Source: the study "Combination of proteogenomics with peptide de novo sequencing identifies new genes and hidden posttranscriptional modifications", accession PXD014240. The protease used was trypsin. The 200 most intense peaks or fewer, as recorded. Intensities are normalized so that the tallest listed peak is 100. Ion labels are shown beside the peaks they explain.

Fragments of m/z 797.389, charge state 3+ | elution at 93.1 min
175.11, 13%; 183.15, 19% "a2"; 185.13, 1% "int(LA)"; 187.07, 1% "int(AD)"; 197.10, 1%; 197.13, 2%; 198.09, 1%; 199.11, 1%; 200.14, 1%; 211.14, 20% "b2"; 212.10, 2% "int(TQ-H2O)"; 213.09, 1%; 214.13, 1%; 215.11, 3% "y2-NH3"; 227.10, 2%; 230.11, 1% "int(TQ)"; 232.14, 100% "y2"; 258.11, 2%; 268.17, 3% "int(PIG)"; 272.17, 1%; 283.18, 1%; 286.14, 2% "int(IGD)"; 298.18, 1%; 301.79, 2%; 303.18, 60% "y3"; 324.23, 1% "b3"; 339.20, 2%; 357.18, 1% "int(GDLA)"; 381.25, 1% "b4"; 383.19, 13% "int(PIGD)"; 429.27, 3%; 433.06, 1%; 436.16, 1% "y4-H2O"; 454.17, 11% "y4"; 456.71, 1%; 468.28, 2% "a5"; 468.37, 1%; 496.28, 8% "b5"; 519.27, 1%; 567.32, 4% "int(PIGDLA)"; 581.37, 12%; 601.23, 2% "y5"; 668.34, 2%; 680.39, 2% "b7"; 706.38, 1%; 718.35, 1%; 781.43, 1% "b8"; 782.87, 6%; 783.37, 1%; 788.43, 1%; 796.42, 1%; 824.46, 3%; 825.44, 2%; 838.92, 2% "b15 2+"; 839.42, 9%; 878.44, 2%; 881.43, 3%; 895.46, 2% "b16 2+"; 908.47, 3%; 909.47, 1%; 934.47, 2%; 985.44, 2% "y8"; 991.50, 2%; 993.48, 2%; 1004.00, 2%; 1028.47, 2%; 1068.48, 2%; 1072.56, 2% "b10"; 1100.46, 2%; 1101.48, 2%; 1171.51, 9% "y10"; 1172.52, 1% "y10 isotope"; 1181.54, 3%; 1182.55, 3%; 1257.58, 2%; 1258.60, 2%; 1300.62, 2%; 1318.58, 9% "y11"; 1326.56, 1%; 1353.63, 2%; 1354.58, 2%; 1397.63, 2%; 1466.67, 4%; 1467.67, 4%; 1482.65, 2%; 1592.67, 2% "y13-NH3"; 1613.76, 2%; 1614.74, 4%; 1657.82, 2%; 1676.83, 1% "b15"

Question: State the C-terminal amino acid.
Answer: It is arginine (R).

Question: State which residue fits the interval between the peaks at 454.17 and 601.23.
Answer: The residue matching the gap of 147.06 is phenylalanine (F), residue mass 147.07.

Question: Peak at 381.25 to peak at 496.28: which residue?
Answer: The gap equals 115.03 and corresponds to aspartate (D), which has a residue mass of 115.03.

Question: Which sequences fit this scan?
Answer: LPIGDLATQYFADRDIFC(triox)AGR (strong, 85%) or anything else (very weak, 15%)

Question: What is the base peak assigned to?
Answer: That's y2 at m/z 232.14, in other words the last 2 residues (GR), charge 1+.

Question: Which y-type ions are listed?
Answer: y2, y3, y4, y5, y8, y10 and y11.

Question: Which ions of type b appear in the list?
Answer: b2, b3, b4, b5, b7, b8, b10, b15 and b16.